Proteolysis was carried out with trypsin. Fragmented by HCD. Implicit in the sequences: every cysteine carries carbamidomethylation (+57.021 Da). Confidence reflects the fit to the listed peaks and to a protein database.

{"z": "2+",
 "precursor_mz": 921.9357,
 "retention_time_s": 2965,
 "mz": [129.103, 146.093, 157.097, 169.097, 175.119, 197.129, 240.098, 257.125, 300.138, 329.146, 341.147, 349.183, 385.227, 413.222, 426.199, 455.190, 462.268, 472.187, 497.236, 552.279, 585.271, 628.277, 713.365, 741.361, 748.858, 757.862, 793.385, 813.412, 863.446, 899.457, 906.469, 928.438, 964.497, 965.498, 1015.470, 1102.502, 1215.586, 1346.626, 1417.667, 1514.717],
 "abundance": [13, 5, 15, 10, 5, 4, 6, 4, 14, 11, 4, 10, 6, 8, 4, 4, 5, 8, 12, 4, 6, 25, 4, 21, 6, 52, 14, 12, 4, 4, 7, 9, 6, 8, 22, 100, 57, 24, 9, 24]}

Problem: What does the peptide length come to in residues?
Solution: 18 amino acid residues.

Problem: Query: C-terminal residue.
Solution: Arginine [R].

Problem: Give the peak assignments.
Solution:
175.119	y1 +R
349.183	y3 +SS
462.268	y4 +L
813.412	y7 +TSY
928.438	y8 +D
1015.470	y9 +S
1102.502	y10 +S
1215.586	y11 +I
1346.626	y12 +M
1417.667	y13 +A
1514.717	y14 +P
757.862	y14²⁺
157.097	b2 +GV
329.146	b4 +GD
426.199	b5 +P
497.236	b6 +A
628.277	b7 +M
741.361	b8 +I
748.858	y14-H2O²⁺
129.103	a2
713.365	a8
169.097	internal PA
300.138	internal PAM
341.147	internal GDPA
413.222	internal PAMI

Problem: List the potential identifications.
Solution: GVGDPAMISSDTSYLSSR
Reliability: 99%
Other contenders: none

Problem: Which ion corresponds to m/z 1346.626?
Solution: That's y12 at m/z 1346.626, in other words the last 12 residues (MISSDTSYLSSR), charge 1+.

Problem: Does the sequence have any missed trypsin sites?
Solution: No.

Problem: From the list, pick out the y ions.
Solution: y1, y3, y4, y7, y8, y9, y10, y11, y12, y13 and y14.